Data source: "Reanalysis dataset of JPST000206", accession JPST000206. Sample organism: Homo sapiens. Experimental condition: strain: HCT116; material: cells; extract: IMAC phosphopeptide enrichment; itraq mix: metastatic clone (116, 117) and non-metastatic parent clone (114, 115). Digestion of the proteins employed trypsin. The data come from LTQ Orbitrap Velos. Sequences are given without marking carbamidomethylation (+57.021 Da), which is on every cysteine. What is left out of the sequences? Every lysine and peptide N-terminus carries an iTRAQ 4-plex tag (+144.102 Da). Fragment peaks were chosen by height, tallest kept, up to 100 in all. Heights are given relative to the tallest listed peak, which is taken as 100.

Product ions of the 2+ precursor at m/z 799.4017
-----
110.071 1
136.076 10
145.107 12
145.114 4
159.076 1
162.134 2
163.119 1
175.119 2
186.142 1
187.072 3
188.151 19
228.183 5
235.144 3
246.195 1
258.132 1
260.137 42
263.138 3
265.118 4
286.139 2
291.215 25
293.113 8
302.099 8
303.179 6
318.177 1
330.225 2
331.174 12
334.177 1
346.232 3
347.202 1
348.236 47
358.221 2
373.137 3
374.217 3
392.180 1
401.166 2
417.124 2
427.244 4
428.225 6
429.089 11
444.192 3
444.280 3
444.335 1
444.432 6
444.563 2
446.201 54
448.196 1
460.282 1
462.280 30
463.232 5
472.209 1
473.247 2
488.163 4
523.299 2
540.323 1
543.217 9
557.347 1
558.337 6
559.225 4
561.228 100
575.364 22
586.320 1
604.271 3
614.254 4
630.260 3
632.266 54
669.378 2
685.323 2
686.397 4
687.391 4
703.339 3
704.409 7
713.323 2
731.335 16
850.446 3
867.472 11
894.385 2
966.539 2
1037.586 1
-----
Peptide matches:
  DADDAVYELNGK [0.99]
Theoretical neutral mass: 1596.7875 Da
Precursor mass error: +0.8 ppm
Matched intensity: 82%
Bonds covered: 11 of 11
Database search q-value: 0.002
Precursor neutral mass: 1596.789 Da
Order taken from the database: none
Peak annotations: 561.228 is b4, 632.266 is b5, 446.201 is b3, 348.236 is y2, 260.137 is b1, 462.280 is y3, 291.215 is y1, 575.364 is y4, 731.335 is b6, 331.174 is b2, 145.107 is whole tag, 867.472 is y6, 136.076 is immonium Y, 543.217 is b4-H2O, 293.113 is internal-YE, 302.099 is internal-ADD, 704.409 is y5, 303.179 is a2, 558.337 is y4-NH3, 686.397 is y5-H2O, 614.254 is b5-H2O, 265.118 is internal-YE-CO, 687.391 is y5-H2O 13C, 604.271 is a5, 850.446 is y6-NH3, 373.137 is internal-ADDA, 703.339 is a6, 235.144 is internal-VY-CO, 187.072 is internal-AD, 263.138 is internal-VY, 286.139 is internal-DAV, 713.323 is b6-H2O, 330.225 is y2-H2O, 966.539 is y7, 401.166 is internal-DDAV, 557.347 is y4-H2O, 334.177 is internal-AVY, 1037.586 is y8, 159.076 is internal-AD-CO, 392.180 is internal-VYE